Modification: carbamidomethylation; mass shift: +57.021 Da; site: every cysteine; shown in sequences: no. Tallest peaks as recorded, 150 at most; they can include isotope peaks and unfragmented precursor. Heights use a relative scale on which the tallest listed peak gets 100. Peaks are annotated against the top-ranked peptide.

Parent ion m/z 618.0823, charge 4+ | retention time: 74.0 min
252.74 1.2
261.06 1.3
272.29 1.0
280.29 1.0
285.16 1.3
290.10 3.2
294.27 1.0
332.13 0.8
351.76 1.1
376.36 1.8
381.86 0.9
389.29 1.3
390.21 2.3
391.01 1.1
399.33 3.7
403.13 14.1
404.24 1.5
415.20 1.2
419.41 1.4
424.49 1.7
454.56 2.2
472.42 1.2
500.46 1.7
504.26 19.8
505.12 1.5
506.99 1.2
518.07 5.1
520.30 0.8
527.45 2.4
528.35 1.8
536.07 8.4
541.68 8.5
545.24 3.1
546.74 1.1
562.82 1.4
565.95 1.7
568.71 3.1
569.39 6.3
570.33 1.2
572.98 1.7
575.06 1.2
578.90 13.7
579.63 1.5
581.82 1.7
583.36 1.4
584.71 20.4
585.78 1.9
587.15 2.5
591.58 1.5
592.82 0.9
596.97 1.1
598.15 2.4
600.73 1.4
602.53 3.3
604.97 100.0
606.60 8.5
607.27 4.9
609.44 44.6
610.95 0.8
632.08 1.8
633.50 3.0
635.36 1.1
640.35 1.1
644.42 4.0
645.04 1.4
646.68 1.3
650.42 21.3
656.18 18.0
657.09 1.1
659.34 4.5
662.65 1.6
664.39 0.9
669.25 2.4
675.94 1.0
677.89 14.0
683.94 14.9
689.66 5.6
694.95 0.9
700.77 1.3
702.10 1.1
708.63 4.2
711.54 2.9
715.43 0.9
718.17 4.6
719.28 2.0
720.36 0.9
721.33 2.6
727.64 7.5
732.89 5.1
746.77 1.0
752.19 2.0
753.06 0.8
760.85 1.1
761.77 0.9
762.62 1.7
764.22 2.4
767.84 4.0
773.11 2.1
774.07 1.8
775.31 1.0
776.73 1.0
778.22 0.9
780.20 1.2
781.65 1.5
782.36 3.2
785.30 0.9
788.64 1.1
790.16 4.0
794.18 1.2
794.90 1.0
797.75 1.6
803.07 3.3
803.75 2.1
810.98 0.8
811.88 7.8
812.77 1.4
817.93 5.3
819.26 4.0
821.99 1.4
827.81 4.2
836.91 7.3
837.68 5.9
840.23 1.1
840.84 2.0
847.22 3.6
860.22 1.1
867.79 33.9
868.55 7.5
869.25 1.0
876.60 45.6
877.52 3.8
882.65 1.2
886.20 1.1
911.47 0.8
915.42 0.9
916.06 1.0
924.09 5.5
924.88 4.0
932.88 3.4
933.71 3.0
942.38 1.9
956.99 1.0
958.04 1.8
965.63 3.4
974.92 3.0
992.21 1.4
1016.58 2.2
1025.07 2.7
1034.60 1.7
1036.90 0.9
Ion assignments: 290.10 y2 +DR, 403.13 y3 +L, 504.26 y4 +T, 604.97 y5 +T, 718.17 y6 +I, 847.22 y7 +E, 836.91 y14++, 811.88 b14++, 541.68 b14+++, 876.60 b15++ +E, 584.71 b15+++ or b10++, 656.18 a6 or b17+++, 867.79 b15-H2O++ or b15-NH3++, 404.24 y3 13C, 505.12 y4 13C, 719.28 y6 13C
Candidate: QQKSDPIQEIRDLAEITTLDR (very strong)
Mods: none | Monoisotopic mass: 2468.2871 Da | Cleavages seen: 7 of 20 | Protein: Endoplasmic reticulum resident protein 44 (ERP44, Q9BS26)

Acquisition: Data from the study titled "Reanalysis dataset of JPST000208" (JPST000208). Sample species: Homo sapiens. The sample: material: cultured cells; health: colorectal cancer; mixed cell lines: SW480 (non-metastatic) and SW620 (metastatic). The protease here was trypsin. These spectra were measured on LTQ Orbitrap Velos. Fragment masses are of low resolution, good to about 0.5 m/z.